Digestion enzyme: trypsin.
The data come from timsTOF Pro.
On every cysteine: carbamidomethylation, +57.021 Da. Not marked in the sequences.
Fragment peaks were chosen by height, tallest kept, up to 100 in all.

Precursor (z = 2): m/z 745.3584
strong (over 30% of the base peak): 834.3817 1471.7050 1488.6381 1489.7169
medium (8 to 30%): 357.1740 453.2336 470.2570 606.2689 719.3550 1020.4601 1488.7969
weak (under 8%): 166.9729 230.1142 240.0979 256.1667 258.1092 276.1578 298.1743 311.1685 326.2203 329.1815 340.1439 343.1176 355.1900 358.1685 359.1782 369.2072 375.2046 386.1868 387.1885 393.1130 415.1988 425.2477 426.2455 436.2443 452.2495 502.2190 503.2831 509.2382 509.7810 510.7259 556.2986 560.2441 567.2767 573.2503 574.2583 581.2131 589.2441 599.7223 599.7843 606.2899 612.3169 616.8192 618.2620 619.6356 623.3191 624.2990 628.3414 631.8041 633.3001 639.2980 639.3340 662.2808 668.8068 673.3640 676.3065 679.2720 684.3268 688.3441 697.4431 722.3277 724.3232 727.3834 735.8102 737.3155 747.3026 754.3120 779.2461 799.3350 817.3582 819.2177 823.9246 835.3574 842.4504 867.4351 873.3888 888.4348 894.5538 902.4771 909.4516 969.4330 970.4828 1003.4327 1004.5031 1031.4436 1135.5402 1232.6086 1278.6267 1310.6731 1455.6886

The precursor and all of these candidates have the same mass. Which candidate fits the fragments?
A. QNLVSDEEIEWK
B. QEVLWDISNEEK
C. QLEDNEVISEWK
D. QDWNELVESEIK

The answer is B, QEVLWDISNEEK. b and y ions matched in the spectrum: 1 for A, 12 for B, 1 for C and 0 for D.

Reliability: near certain
Labelled peaks:
276.16  y2 +EK
606.27  y5 +SNE
719.36  y6 +I
834.38  y7 +D
1020.46  y8 +W
510.73  y8^2+
567.28  y9^2+ +L
1232.61  y10 +V
616.82  y10^2+
258.11  b2 +QE
357.17  b3 +V
470.26  b4 +L
387.19  y3-18
502.22  y4-17
589.24  y5-17
817.36  y7-17
1003.43  y8-17
240.10  b2-18
340.14  b3-17
452.25  b4-18
453.23  b4-17
867.44  b7-17
230.11  a2
329.18  a3
1489.72  p
415.20  internal LWD